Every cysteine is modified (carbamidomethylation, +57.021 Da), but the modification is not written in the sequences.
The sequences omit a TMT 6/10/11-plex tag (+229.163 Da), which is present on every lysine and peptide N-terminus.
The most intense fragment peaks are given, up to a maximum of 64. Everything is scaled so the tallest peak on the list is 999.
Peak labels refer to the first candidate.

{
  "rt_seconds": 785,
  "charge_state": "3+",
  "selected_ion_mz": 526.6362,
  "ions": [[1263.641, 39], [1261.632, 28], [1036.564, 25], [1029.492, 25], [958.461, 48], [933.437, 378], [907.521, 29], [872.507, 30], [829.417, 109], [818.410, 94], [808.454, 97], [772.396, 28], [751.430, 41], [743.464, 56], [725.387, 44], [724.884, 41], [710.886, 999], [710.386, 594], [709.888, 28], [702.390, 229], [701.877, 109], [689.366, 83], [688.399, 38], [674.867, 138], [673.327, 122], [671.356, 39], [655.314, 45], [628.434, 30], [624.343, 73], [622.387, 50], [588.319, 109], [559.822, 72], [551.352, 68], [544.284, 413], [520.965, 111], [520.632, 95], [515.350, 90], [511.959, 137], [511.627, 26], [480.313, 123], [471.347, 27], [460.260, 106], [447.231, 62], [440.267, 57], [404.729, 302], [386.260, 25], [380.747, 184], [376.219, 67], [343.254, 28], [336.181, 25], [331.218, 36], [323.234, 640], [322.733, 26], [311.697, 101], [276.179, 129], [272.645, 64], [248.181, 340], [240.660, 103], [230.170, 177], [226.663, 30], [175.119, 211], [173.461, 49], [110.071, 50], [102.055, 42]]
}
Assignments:
ion	m/z
y1	175.119
y3(2+)	323.234
y4(2+)	380.747
y7(2+)	559.822
y8(2+)	624.343
b1	331.218
b2	460.260
b3	588.319
b4	689.366
b5	818.410
b6	933.437
b8(2+)	702.390
y2-NH3	515.350
y3-NH3	628.434
y4-NH3	743.464
y5-NH3	872.507
b4-H2O	671.356
b7-NH3	1029.492
precursor-H2O(3+)	520.632
immonium E	102.055
whole tag	230.170
precursor-H2O(3+) iso1	520.965
Shortlist:
#1 TEQTEDLKR: secure, 99%
Molecular formula: C61[13C]8H118N16[15N]2O23
Precursor error: +2.6 ppm
Bond coverage: 7 of 8
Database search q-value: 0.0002
Protein: Serine/threonine-protein phosphatase CPPED1 (CPPED1, Q9BRF8)
Observed mass: 1576.887 Da
Apparently also in the isolation window: LHAAEGVEPGSQR/3 at m/z 527.28, with y4 447.231, b2 480.313, y5 544.284, b3 551.352, b4 622.387, y6 673.327, b5 751.430, y7 772.396, b6 808.454, y8 829.417, b7 907.521, y9 958.461, b8 1036.564

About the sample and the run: Sample origin: Homo sapiens. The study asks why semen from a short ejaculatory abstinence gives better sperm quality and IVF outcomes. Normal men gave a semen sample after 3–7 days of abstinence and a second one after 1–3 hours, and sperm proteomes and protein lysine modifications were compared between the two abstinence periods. Conditions of this sample: material: sperm from semen; clinical group: normal. Digestion: trypsin. Precursors were fragmented using HCD; instrument: Orbitrap Fusion.